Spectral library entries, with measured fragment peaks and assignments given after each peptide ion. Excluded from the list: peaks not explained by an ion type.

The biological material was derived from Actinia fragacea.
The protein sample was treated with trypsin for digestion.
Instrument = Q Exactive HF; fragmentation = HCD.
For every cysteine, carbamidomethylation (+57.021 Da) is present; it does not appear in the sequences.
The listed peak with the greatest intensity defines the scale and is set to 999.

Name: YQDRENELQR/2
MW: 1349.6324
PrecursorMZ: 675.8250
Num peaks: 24
101.071 126 Imm-Q
112.087 94 Imm-R-NH3
136.076 836 Imm-Y
158.093 79 y1-NH3
175.119 999 y1
244.093 68 internal QD
275.105 76 b2-NH3
286.151 202 y2-NH3
292.130 235 b2
303.179 111 y2
416.263 343 y3
472.750 843 y7++
530.262 146 y8++
642.320 103 y5-NH3
659.349 183 y5
666.820 200 parent-H2O++
667.310 754 parent-NH3++
788.390 204 y6
935.385 550 b7
1020.470 106 a8
1042.490 451 y8-NH3
1048.469 408 b8
1148.536 238 a9
1176.528 487 b9
Assignment confidence: 99%

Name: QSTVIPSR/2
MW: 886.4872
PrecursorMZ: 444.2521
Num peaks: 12
101.071 191 a1
175.119 587 y1
198.088 179 b2-H2O
216.098 77 b2
342.178 97 y3-NH3
359.204 999 y3
399.186 115 b4-NH3
435.246 466 parent-H2O++
472.288 500 y4
571.356 267 y5
672.404 421 y6
759.434 171 y7
Assignment confidence: 99%

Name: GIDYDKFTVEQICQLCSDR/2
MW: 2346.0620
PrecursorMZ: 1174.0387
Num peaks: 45
136.076 112 Imm-Y
143.118 125 a2
171.113 134 b2
175.119 339 y1
244.130 162 internal DK
251.103 98 internal DY-CO
279.098 70 internal DY
286.140 413 b3
377.178 99 y3
394.124 180 internal DYD
421.210 111 a4
449.204 61 b4
537.209 286 y4
564.230 226 b5
650.292 166 y5
692.324 105 b6
778.349 144 y6
811.395 72 a7
821.382 183 b7-H2O
839.392 390 b7
883.918 54 y14-NH3++
892.427 454 y14++
922.432 94 b8-H2O
938.380 604 y7
940.440 215 b8
949.935 114 y15++
1021.500 141 b9-H2O
1022.485 53 b9-NH3
1022.964 62 y16-NH3++
1031.470 158 y16++
1039.510 132 b9
1051.463 386 y8
1088.988 155 y17++
1162.500 65 y9-NH3
1165.029 230 parent-H2O++
1168.549 73 b10
1179.522 481 y9
1296.610 73 b11
1308.566 973 y10
1407.635 579 y11
1508.683 999 y12
1638.725 65 y13-NH3
1655.751 855 y13
1783.845 124 y14
1898.858 114 y15
Assignment confidence: 99%

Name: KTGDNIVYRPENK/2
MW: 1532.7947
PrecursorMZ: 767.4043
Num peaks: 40
101.108 75 a1
129.103 827 y1-H2O
136.076 55 Imm-Y
147.113 90 y1
212.140 62 b2-H2O
230.150 98 b2
261.156 170 y2
384.189 51 b4-H2O
385.171 54 b4-NH3
402.199 335 b4
487.252 205 y4
499.215 104 b5-NH3
516.242 56 b5
566.808 52 y9++
601.330 94 a6
612.297 57 b6-NH3
629.327 173 b6
637.328 73 b11++
643.352 164 y5
652.835 110 y11++
694.351 168 b12++
694.849 233 y12-NH3++
703.358 999 y12++
728.394 100 b7
758.404 320 parent-H2O++
758.895 665 parent-NH3++
806.415 463 y6
888.457 53 y7-NH3
891.458 70 b8
905.483 591 y7
1018.566 222 y8
1047.559 132 b9
1132.610 392 y9
1247.632 92 y10
1273.648 57 b11
1287.632 68 y11-NH3
1304.660 470 y11
1387.697 68 b12
1388.686 70 y12-NH3
1405.703 577 y12
Assignment confidence: 99%